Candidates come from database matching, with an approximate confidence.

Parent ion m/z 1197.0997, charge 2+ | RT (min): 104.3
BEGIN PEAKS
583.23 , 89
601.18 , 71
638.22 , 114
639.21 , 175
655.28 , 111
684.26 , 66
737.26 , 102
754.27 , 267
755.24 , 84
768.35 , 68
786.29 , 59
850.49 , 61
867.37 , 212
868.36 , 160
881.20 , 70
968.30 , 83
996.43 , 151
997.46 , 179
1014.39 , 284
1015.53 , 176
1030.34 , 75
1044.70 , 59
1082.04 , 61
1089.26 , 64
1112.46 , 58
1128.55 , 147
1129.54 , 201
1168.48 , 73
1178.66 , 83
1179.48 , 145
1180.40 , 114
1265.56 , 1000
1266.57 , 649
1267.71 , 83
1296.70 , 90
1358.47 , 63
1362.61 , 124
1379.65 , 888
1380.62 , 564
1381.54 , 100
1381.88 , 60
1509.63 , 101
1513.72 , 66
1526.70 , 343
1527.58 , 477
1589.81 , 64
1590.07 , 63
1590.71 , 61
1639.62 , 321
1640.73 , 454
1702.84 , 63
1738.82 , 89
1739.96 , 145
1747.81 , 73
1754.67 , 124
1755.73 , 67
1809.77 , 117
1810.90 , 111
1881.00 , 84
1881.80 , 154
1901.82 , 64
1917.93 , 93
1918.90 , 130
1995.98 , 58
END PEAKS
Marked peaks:
* 639.21 = y(5)
* 881.20 = y(7) +EL
* 1168.48 = y(10) +ATD
* 1265.56 = y(11) +P
* 1379.65 = y(12) +N
* 1526.70 = y(13) +F
* 1639.62 = y(14) +I
* 1738.82 = y(15) +V
* 1809.77 = y(16) +A
* 1881.00 = y(17) +A
* 655.28 = b(7)
* 754.27 = b(8) +V
* 867.37 = b(9) +I
* 1014.39 = b(10) +F
* 1128.55 = b(11) +N
* 1296.70 = b(13) +PA
* 1754.67 = b(17)
* 1917.93 = b(18) +Y
* 1362.61 = y(12)-NH3
* 1509.63 = y(13)-NH3
* 638.22 = b(7)-NH3
* 737.26 = b(8)-NH3
* 850.49 = b(9)-NH3
* 997.46 = b(10)-NH3
* 996.43 = y(8) or b(10)-H2O
* 755.24 = b(8) iso1
* 1015.53 = b(10) iso1
* 1266.57 = y(11) iso1
* 1380.62 = y(12) iso1
* 1755.73 = b(17) iso1
* 1810.90 = y(16) iso1
* 1918.90 = b(18) iso1
Assignment: NGEIVAAVIFNPATDELYTAER (99%)
Mods: none | Elemental formula: C106H165N27O36 | Calculated mass: 2392.1911 Da | Observed mass: 2392.185 Da | Stretches of unproven order: N1-V5, T14-D15, E16-L17, T19-R22

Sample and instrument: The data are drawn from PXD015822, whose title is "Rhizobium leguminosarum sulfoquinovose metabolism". In terms of species, the sample is from Rhizobium cf. leguminosarum. Recorded for this sample: material: whole cell lysate; treatment: sulfoquinovose. Proteins were digested with trypsin. Instrument = LTQ Orbitrap Elite; fragmentation = CID. Fragment tolerance: 0.5 m/z.